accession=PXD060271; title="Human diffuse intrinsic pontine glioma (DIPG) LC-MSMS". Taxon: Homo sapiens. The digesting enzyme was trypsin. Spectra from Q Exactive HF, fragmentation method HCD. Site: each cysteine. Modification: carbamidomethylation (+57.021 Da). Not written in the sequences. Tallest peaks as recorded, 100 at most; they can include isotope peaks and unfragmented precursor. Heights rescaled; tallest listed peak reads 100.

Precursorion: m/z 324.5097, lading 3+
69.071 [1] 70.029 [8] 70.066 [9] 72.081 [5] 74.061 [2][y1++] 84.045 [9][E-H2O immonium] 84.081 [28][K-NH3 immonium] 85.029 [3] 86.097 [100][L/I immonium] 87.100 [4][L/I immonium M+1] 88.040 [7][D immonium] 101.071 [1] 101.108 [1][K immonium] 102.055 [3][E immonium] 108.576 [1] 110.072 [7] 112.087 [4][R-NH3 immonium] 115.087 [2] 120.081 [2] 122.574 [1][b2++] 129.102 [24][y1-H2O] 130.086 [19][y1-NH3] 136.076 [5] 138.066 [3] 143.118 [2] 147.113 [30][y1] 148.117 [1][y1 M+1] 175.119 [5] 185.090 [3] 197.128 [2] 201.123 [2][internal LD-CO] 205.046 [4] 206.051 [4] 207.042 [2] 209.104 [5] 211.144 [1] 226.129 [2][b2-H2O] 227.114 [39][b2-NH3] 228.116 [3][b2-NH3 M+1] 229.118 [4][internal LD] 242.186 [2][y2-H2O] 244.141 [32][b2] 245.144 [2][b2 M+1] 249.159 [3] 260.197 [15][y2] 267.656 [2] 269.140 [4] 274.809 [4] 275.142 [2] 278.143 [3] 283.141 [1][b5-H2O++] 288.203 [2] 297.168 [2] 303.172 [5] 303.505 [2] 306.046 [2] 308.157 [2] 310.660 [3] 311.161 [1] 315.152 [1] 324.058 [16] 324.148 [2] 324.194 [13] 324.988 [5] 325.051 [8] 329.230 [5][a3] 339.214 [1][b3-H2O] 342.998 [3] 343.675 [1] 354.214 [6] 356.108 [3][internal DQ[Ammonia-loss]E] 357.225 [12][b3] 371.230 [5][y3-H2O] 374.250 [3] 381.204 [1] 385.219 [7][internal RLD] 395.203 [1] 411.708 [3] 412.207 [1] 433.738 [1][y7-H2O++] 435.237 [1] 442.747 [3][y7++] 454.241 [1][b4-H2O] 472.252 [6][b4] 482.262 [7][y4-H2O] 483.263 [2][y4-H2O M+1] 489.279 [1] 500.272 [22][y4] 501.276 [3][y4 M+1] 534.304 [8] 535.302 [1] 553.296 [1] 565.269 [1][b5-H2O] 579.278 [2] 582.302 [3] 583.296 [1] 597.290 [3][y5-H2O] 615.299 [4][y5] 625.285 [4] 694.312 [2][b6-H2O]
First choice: SRLDQ[Ammonia-loss]ELK
Match confidence: likely
Neutral mass: 970.507 Da